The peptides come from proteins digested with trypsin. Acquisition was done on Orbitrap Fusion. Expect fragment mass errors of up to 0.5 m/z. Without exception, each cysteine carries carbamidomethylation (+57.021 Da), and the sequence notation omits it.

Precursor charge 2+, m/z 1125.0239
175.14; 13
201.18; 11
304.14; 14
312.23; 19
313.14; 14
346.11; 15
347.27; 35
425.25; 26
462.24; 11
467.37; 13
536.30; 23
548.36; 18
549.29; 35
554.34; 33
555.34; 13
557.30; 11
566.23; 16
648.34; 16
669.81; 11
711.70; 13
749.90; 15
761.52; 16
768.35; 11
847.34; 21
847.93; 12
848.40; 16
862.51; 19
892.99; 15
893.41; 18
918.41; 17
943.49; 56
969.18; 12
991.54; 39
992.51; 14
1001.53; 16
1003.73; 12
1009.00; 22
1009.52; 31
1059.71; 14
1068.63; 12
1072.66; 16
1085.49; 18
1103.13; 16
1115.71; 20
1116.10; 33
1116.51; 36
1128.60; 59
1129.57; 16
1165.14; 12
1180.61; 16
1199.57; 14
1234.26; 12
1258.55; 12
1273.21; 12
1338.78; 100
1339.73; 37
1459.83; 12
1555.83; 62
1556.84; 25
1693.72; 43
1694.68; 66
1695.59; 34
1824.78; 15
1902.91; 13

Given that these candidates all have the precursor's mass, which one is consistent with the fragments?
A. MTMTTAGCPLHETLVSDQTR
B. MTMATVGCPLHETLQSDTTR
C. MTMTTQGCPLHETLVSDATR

The answer is MTMTTQGCPLHETLVSDATR, option C. How many b and y ions does each candidate match? 7 for A, 6 for B and 20 for C.

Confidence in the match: 99%
What each peak is:
| m/z | ion |
|---|---|
| 175.14 | y1 |
| 346.11 | b3-H2O |
| 347.27 | y3 |
| 462.24 | y4 |
| 548.36 | b5-H2O |
| 549.29 | y5 |
| 566.23 | b5 |
| 648.34 | y6 |
| 669.81 | y12++ |
| 749.90 | y13++ |
| 761.52 | y7 |
| 862.51 | y8 |
| 892.99 | y16++ |
| 893.41 | b8-H2O |
| 943.49 | y17++ |
| 991.54 | y9 |
| 992.51 | y9 isotope |
| 1009.00 | y18++ |
| 1059.71 | y19++ |
| 1116.10 | p-H2O++ |
| 1128.60 | y10 |
| 1129.57 | y10 isotope |
| 1258.55 | b11 |
| 1338.78 | y12 |
| 1339.73 | y12 isotope |
| 1555.83 | y14 |
| 1556.84 | y14 isotope |
| 1902.91 | b17 |